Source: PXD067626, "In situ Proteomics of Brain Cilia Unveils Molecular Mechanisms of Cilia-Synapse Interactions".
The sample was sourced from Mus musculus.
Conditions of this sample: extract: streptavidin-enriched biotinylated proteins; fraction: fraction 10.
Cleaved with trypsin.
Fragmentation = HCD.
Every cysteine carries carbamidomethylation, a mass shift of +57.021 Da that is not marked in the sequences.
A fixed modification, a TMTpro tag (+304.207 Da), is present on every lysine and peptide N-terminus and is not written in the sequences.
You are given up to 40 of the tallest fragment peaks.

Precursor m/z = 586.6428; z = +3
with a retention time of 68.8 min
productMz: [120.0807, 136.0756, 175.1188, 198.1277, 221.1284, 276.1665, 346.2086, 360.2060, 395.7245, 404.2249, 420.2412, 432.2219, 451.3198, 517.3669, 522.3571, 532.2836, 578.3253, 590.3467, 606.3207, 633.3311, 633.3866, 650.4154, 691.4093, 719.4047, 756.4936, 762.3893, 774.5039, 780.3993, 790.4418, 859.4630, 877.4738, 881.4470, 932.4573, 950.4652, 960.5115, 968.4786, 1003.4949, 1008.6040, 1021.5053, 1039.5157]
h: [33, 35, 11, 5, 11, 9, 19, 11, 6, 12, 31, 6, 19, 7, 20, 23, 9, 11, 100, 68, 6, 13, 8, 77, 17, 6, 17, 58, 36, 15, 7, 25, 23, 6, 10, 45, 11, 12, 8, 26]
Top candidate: DWLASTFTQQTR - firm
Modifications: only the fixed ones
Calculated mass: 1756.9069 Da
Mass error: -0.2 ppm
Matched intensity: 72%
Backbone bonds with an ion: 11 of 11
Source protein: Dual specificity calcium/calmodulin-dependent 3',5'-cyclic nucleotide phosphodiesterase 1B (Pde1b, Q01065)
Protein positions: 98-109
Organism: Mus musculus
Peak identities: b2 (606.3207), b3 (719.4047), y5 (633.3311), y6 (780.3993), y8 (968.4786), b4 (790.4418), imm F (120.0807), b1 (420.2412), y9 (1039.5157), y7 (881.4470), y4 (532.2836), b5-H2O (859.4630), y3 (404.2249), y1 (175.1188), b6-H2O (960.5115), y2 (276.1665), a2 (578.3253), a3 (691.4093), y9-H2O (1021.5053), b5 (877.4738), y8-H2O (950.4652), y6-H2O (762.3893), y7-H2O 2+ (432.2219)